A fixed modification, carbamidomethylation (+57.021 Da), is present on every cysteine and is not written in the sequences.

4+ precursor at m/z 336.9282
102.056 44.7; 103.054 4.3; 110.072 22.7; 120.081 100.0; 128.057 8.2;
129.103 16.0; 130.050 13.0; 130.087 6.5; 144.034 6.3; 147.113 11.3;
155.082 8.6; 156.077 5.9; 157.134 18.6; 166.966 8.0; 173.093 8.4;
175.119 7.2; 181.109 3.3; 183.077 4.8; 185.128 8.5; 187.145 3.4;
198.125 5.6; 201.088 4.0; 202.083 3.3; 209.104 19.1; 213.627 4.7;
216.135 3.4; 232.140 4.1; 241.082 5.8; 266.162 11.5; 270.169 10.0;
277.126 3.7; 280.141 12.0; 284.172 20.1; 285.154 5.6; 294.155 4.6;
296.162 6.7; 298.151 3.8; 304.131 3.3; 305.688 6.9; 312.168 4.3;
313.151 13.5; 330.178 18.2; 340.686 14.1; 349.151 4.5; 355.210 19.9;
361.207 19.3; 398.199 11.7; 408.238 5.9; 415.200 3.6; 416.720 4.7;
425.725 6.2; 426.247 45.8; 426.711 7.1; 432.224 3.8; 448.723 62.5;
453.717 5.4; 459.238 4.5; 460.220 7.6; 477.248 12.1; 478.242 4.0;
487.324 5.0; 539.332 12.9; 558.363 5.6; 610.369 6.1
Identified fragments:
- y1, 147.113
- y2, 284.172
- y3, 355.210
- y4, 426.247
- y4(2+), 213.627
- y5, 539.332
- y5(2+), 270.169
- y6, 610.369
- y6(2+), 305.688
- b2, 216.135
- b3, 330.178
- b4, 477.248
- y1-H2O, 129.103
- y1-NH3, 130.087
- y2-H2O, 266.162
- y4-H2O, 408.238
- y7-H2O(2+), 361.207
- y8-H2O(2+), 425.725
- b2-H2O, 198.125
- b3-H2O, 312.168
- b3-NH3, 313.151
- b4-H2O, 459.238
- b4-NH3, 460.220
- int(AL-CO), 157.134
- int(EA-CO), 173.093
- int(AH-CO), 181.109
- int(EA-H2O), 183.077
- int(AL), 185.128
- int(EA), 201.088
- int(SN), 202.083
- int(AH), 209.104
- int(AAH), 280.141
- int(SNF), 349.151
- immonium E, 102.056
- immonium H, 110.072
- immonium F, 120.081
Top candidate: KSNFEEALAAHK
Match probability: 0.99
PTMs: none
Molecular formula: C59H93N17O19
Calculated mass: 1343.6834 Da
Mass error: +0.2 ppm
Matched intensity: 70%
Cleavages seen: 9 of 11
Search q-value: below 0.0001
From protein: Protein disulfide-isomerase (P4hb, P09103)
Residues: 33-44
Protein's organism: Mus musculus
Stretches of unproven order: K1-S2

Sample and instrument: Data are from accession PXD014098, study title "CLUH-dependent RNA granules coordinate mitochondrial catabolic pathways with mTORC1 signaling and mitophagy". The sample was sourced from Mus musculus. Recorded for this sample: material: primary hepatocytes; genotype: liver-specific Cluh knockout. Cleavage enzyme: trypsin. Instrument: Q Exactive (fragmentation by HCD).